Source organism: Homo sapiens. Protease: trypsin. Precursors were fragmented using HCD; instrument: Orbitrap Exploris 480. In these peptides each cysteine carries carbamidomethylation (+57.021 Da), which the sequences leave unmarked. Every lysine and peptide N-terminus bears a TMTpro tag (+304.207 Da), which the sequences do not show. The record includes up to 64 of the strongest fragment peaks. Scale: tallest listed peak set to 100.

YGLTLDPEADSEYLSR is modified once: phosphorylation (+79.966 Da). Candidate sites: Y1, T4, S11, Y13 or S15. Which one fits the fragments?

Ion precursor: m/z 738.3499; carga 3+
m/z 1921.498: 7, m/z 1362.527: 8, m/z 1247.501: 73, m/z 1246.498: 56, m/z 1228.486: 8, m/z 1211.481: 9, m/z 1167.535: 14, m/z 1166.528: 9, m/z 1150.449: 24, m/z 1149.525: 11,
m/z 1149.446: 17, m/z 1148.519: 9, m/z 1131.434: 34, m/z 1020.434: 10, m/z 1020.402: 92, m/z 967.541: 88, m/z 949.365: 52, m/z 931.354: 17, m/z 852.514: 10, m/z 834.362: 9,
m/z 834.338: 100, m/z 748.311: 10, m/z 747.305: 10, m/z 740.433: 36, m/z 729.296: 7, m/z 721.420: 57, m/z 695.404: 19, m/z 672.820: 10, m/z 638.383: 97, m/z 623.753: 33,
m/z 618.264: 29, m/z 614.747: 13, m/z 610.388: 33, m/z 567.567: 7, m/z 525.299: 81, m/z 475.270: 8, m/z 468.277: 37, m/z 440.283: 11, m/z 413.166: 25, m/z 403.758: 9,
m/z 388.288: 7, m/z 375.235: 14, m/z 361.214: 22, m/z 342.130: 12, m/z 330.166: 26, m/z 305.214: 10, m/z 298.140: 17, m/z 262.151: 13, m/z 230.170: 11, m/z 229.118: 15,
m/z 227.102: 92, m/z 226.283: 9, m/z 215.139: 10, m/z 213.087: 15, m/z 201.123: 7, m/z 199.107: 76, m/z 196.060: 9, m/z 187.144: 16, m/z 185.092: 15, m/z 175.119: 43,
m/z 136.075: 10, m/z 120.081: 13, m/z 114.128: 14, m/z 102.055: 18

Y13 bears the modification, and the peptide is YGLTLDPEADSEY[Phospho]LSR. Judged by y4 at 618.264 and y5 at 747.305, the fit is to Y13 and not to S11. The assignment to Y13 agrees with y2 at 262.151 and y3 at 375.235, while the assignment to S15 does not. Ion(s) y6 at 834.338, b6 at 967.541 and y8 at 1020.402: match for Y13, no match for T4.

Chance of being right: 0.99
Assigned peaks:
* 175.119 = y1
* 262.151 = y2
* 375.235 = y3
* 618.264 = y4
* 747.305 = y5
* 834.338 = y6
* 949.365 = y7
* 1020.402 = y8
* 1149.446 = y9
* 1246.498 = y10
* 623.753 = y10²⁺
* 468.277 = b1
* 525.299 = b2
* 638.383 = b3
* 852.514 = b5
* 967.541 = b6
* 729.296 = y5-H2O
* 931.354 = y7-H2O
* 1131.434 = y9-H2O
* 1228.486 = y10-H2O
* 614.747 = y10-H2O²⁺
* 721.420 = b4-H2O
* 440.283 = a1
* 610.388 = a3
* 185.092 = DP-CO internal
* 187.144 = LT-CO internal
* 199.107 = PE-CO internal
* 201.123 = LS internal
* 213.087 = DP internal
* 215.139 = LT internal
* 227.102 = PE internal
* 229.118 = LD internal
* 298.140 = PEA internal
* 330.166 = TLD internal
* 342.130 = DPE internal
* 413.166 = DPEA internal
* 102.055 = immonium E
* 136.075 = immonium Y
* 305.214 = cleaved tag
* 1150.449 = y9 iso1
* 1247.501 = y10 iso1